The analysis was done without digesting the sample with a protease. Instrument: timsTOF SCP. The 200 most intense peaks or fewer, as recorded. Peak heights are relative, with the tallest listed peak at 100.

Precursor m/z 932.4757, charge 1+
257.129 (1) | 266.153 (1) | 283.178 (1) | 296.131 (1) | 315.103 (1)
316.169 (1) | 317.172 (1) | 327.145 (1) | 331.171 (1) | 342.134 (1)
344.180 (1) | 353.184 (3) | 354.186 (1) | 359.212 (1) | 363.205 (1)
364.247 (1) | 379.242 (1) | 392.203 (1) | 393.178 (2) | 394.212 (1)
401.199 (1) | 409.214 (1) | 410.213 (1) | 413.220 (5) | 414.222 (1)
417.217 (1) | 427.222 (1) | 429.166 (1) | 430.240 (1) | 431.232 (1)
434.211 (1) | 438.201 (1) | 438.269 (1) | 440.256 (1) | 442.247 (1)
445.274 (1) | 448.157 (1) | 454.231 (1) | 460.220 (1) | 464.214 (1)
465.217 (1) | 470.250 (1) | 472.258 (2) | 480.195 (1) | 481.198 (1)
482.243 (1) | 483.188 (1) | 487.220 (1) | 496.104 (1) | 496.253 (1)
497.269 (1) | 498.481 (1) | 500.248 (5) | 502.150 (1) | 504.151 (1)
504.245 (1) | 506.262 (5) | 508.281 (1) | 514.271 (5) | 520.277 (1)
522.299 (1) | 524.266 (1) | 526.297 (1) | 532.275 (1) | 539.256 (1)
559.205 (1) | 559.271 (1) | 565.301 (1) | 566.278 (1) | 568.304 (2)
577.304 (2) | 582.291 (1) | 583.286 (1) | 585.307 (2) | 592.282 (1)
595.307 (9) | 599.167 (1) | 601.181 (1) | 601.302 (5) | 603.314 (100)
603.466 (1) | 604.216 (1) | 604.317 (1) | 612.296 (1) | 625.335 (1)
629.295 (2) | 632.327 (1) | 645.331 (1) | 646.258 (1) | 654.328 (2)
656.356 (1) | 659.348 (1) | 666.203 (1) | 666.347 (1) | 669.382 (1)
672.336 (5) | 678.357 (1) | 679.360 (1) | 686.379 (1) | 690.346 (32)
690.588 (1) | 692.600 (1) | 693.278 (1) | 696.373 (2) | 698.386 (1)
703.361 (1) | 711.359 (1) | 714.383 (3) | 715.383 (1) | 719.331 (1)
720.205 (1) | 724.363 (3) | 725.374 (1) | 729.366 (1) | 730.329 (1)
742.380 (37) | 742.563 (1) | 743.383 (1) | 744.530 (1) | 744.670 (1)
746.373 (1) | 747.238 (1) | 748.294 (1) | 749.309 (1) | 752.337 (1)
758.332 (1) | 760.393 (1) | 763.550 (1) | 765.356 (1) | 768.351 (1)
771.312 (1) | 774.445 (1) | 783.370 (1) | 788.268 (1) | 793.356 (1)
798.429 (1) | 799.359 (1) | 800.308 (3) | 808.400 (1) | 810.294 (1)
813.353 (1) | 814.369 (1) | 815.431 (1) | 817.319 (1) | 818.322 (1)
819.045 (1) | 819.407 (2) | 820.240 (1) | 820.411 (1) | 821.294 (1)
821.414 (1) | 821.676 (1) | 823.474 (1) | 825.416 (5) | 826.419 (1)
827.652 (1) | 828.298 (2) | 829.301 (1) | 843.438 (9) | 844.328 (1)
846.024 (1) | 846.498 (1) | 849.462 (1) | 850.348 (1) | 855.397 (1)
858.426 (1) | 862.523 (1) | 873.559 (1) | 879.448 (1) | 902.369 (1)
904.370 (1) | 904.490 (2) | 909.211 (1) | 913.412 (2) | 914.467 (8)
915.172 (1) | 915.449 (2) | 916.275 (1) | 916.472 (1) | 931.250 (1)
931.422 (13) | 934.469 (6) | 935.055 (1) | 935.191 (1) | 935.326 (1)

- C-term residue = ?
  Alanine (A).

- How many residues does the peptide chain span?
  It has 9 residues.

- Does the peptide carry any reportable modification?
  Modifications to report: none.

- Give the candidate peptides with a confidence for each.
  - IESPPAFTA - 99%

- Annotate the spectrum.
  409.214 is y(4) | 506.262 is y(5) | 603.314 is y(6) | 690.346 is y(7) | 819.407 is y(8) | 427.222 is b(4) | 524.266 is b(5) | 595.307 is b(6) | 742.380 is b(7) | 843.438 is b(8) | 585.307 is y(6)-H2O | 672.336 is y(7)-H2O | 577.304 is b(6)-H2O | 724.363 is b(7)-H2O | 825.416 is b(8)-H2O | 714.383 is a(7) | 815.431 is a(8) | 914.467 is precursor-H2O | 915.449 is precursor-NH3 | 266.153 is int PPA | 316.169 is int PAF | 353.184 is int SPPA | 413.220 is int PPAF | 417.217 is int PAFT | 514.271 is int PPAFT | 354.186 is int SPPA iso1 | 410.213 is y(4) iso1 | 414.222 is int PPAF iso1 | 604.317 is y(6) iso1 | 715.383 is a(7) iso1 | 725.374 is b(7)-H2O iso1 | 743.383 is b(7) iso1 | 820.411 is y(8) iso1 | 821.414 is y(8) iso2 | 826.419 is b(8)-H2O iso1

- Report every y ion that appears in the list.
  y4, y5, y6, y7 and y8.

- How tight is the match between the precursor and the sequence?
  Calculated m/z: 932.4724; error: +3.6 ppm.

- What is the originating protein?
  Transcriptional adapter 1 (TADA1, Q96BN2), residues 229 to 237.